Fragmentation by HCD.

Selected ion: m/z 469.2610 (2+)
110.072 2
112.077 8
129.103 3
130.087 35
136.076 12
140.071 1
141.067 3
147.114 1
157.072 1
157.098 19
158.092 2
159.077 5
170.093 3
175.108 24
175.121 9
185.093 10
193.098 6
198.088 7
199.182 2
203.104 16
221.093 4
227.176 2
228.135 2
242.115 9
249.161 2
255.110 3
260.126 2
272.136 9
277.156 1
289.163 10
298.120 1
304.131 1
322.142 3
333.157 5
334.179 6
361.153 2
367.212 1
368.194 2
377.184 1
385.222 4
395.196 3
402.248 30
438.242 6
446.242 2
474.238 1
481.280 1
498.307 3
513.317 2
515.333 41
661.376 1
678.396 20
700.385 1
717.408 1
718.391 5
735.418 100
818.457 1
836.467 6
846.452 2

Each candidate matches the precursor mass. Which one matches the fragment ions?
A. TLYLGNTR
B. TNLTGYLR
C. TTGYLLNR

TTGYLLNR, choice C. Series b and y, matched ions: 2 for A, 2 for B and 9 for C.

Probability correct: 99%
Peaks accounted for: Y immonium at 136.076 | int(TG-H2O) at 141.067 | y(1)-NH3 at 158.092 | int(TG) at 159.077 | a(2) at 175.108 | y(1) at 175.121 | b(2)-H2O at 185.093 | int(GY-CO) at 193.098 | int(LL-CO) at 199.182 | b(2) at 203.104 | int(GY) at 221.093 | int(LL) at 227.176 | int(LN) at 228.135 | b(3)-H2O at 242.115 | int(YL-CO) at 249.161 | b(3) at 260.126 | y(2)-NH3 at 272.136 | int(YL) at 277.156 | y(2) at 289.163 | int(TGY-H2O) at 304.131 | int(TGY) at 322.142 | int(GYL) at 334.179 | y(3)-NH3 at 385.222 | y(3) at 402.248 | y(4)-NH3 at 498.307 | y(4) at 515.333 | y(5)-NH3 at 661.376 | y(5) at 678.396 | y(6)-NH3 at 718.391 | y(6) at 735.418 | y(7)-H2O at 818.457 | y(7) at 836.467